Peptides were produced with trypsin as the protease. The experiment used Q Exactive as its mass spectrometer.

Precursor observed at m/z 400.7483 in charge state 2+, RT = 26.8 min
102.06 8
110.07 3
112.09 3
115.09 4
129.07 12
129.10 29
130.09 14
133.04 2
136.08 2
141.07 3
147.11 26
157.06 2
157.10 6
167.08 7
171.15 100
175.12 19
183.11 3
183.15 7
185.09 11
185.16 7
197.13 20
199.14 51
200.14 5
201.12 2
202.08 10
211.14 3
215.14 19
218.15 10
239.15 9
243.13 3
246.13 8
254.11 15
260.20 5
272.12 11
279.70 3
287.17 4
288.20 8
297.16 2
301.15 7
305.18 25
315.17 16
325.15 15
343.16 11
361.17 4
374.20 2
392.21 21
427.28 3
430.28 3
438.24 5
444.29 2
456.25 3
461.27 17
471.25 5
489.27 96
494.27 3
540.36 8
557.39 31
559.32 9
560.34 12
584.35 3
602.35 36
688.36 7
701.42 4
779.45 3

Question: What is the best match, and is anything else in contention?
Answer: VVLPSSAK
Posterior probability: 0.99

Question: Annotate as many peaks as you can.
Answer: y1-H2O+ 129.10, y1-NH3+ 130.09, y1+ 147.11, int(PS-CO) 157.10, int(PS-H2O) 167.08, a2+ 171.15, int(LP-CO) 183.15, int(PS) 185.09, b2+ 199.14, y2-H2O+ 200.14, y2-NH3+ 201.12, int(LP) 211.14, y2+ 218.15, int(PSS-H2O) 254.11, int(PSS) 272.12, y3-H2O+ 287.17, y3+ 305.18, int(PSSA) 343.16, y4-H2O+ 374.20, y4+ 392.21, y5-H2O+ 471.25, y5+ 489.27, y6-H2O+ 584.35, y6+ 602.35, y7+ 701.42

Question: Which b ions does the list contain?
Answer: b2.

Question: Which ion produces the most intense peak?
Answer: The annotation at m/z 171.15 is a2+, which stands for the first 2 residues (VV), charge 1+, minus CO.

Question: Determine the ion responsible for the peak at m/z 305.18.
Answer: The m/z 305.18 peak is y3+, meaning the last 3 residues (SAK), charge 1+.